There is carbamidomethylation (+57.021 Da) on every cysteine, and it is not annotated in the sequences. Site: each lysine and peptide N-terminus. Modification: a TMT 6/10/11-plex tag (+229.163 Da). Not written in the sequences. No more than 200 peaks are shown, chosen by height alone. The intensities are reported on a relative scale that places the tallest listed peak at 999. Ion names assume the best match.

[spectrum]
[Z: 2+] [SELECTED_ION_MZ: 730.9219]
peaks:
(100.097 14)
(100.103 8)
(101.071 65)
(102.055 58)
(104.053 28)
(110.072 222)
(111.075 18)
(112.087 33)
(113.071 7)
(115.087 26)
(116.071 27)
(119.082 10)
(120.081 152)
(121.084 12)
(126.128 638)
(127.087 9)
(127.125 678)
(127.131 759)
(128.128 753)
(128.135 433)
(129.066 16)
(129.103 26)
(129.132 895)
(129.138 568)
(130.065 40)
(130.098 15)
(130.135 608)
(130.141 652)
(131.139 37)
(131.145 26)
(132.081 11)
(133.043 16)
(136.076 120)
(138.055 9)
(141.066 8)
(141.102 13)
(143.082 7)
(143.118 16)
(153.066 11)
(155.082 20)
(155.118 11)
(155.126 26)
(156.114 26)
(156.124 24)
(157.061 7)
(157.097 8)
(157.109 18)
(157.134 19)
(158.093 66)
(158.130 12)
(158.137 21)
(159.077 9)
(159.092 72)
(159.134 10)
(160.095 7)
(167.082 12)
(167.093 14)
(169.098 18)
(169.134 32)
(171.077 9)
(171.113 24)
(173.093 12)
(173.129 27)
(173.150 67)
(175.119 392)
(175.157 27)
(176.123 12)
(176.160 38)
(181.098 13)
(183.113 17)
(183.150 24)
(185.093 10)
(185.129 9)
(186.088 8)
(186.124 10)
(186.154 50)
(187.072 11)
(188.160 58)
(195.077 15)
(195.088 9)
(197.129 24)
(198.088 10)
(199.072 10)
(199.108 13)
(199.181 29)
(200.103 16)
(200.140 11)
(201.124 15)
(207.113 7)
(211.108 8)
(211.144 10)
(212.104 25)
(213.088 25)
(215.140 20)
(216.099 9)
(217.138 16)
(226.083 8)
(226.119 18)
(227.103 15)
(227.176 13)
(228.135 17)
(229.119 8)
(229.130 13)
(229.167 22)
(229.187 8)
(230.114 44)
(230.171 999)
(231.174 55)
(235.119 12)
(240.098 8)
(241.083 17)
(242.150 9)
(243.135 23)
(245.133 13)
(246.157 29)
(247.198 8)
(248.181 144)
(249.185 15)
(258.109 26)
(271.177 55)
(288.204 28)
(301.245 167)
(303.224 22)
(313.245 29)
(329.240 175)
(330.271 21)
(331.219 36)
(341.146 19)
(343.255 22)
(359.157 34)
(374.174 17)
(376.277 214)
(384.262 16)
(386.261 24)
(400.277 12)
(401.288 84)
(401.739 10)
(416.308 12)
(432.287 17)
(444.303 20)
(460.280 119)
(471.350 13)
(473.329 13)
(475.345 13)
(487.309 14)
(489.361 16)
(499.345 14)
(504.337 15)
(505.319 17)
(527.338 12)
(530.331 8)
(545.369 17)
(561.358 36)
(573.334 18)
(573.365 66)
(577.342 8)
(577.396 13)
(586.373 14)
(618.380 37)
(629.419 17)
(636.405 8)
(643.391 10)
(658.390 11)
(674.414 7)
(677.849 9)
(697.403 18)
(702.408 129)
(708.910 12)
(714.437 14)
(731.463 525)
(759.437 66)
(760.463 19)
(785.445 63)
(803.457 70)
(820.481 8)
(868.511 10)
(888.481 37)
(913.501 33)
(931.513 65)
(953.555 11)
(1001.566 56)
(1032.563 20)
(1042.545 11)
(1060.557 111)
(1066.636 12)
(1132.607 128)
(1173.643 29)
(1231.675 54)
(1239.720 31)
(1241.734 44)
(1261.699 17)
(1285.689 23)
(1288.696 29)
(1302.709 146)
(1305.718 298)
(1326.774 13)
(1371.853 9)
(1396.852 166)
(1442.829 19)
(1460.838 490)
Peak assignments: y1 +R = 175.12 | y2 +L = 288.20 | y3 +L = 401.29 | y4 +E = 530.33 | y5 +Q = 658.39 | y6 +T = 759.44 | y7 +E = 888.48 | y8 +L = 1001.57 | y9 +M = 1132.61 | b1 +V = 329.24 | b2 +M = 460.28 | b3 +L = 573.37 | b4 +E = 702.41 | b5 +T = 803.46 | b6 +Q = 931.51 | b7 +E = 1060.56 | b8 +L = 1173.64 | y1-18 = 157.11 | y1-17 = 158.09 | y2-17 = 271.18 | y3-17 = 384.26 | b5-18 = 785.45 | b6-18 = 913.50 | b7-18 = 1042.55 | a1 = 301.25 | a2 = 432.29 | a3 = 545.37 | a4 = 674.41 | a7 = 1032.56 | prec = 1460.84 | internal-ETQ-18 = 341.15 | internal-ETQ = 359.16 | internal-MLE = 374.17 | Q immonium = 101.07 | E immonium = 102.06 | M immonium = 104.05 | R-17 immonium = 112.09 | tag ion = 230.17 | reporter ion = 126.13 | reporter ion = 127.13 | reporter ion = 127.13 | reporter ion = 128.13 | reporter ion = 128.14 | reporter ion = 129.13 | reporter ion = 129.14 | reporter ion = 130.14 | reporter ion = 130.14 | reporter ion = 131.14 | reporter ion = 131.15 | y1 isotope = 176.12 | tag ion isotope = 231.17
Possible identities: {"VMLETQELLR": 0.99}
Modified residues: only the fixed ones
Molecular formula: C61[13C]4H114N15[15N]O19S
Calculated monoisotopic mass: 1459.8271 Da
Precursor mass error: +1.4 ppm
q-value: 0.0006

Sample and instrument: Organism of origin: Homo sapiens. Recorded for this sample: strain: iPSC line with NKX2-1 GFP and SFTPC tdTomato reporters; material: iPSC-derived alveolar epithelial type 2 cells; genotype: doxycycline-inducible KRAS G12D in AAVS1; extract: whole proteome; tmt mix: doxycycline vs vehicle. The peptides come from proteins digested with trypsin. Instrument | Q Exactive HF-X. Fragment peaks have been charge-reduced to 1+ wherever their charge could be determined.